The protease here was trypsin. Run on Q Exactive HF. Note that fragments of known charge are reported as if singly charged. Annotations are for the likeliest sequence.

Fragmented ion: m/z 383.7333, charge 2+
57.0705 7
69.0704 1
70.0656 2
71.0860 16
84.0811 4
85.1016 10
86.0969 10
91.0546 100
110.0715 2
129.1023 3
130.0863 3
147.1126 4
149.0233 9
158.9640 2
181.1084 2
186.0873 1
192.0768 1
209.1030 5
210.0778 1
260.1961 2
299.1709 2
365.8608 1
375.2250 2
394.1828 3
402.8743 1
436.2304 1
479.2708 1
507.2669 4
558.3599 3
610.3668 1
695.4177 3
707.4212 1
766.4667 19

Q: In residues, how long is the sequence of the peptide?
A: Length: 7 residues.

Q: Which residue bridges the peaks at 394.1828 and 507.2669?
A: Taking the difference yields 113.0841, in agreement with leucine or isoleucine (L/I), residue mass 113.0841.

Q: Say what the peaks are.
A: 84.0811 [immonium K-NH3], 86.0969 [immonium L/I], 110.0715 [immonium H], 129.1023 [y1-H2O], 130.0863 [y1-NH3], 147.1126 [y1], 181.1084 [a2], 209.1030 [b2], 260.1961 [y2], 394.1828 [b4], 479.2708 [a5], 507.2669 [b5], 558.3599 [y5], 695.4177 [y6]

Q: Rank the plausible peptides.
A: AHANIIK, 99%

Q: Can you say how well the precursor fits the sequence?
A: Using the theoretical m/z of 383.7321, one obtains an error of +3.0 ppm.

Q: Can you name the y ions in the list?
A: y1, y2, y5 and y6.

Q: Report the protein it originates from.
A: Luciferase-like monooxygenase family protein (NVIE_015060, A0A060HKE5), residues 206 to 212.